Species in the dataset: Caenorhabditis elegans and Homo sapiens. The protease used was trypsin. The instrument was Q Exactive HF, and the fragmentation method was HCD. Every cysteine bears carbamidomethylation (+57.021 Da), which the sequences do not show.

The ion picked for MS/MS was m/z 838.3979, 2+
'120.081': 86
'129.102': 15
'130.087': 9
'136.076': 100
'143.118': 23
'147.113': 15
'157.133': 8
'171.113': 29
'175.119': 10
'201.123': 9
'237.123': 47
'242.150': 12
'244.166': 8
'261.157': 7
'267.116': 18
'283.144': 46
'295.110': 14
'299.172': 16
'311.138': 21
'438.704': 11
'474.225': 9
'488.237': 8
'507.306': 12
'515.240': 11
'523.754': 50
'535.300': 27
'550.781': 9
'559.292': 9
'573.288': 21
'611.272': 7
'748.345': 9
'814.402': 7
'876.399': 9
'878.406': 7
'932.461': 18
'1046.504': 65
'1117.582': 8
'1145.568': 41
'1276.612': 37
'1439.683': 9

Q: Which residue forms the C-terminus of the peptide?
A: A, alanine.

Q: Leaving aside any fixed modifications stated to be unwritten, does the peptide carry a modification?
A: No modification to report.

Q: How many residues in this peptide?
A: The peptide is 15 residues long.

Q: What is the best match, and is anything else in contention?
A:
1) AVQVHPDANNVMYFA, probability 99%

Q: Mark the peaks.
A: 120.081 immonium F; 136.076 immonium Y; 143.118 a2; 171.113 b2; 237.123 y2; 267.116 MY-28 internal; 283.144 YF-28 internal; 295.110 MY internal; 299.172 b3; 311.138 YF internal; 507.306 a5; 515.240 b10-17^2; 523.754 b10^2; 535.300 b5; 573.288 b11^2; 932.461 b9; 1046.504 b10; 1117.582 a11; 1145.568 b11; 1276.612 b12; 1439.683 b13

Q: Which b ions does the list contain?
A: b2, b3, b5, b9, b10, b11, b12 and b13.

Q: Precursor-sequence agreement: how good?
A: The theoretical value, m/z 838.3985, yields a relative error of -0.7 ppm.

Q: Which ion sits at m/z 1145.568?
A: At m/z 1145.568 the ion is b11, which denotes the first 11 residues (AVQVHPDANNV), charge 1+.

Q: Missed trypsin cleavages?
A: Missed sites: 0.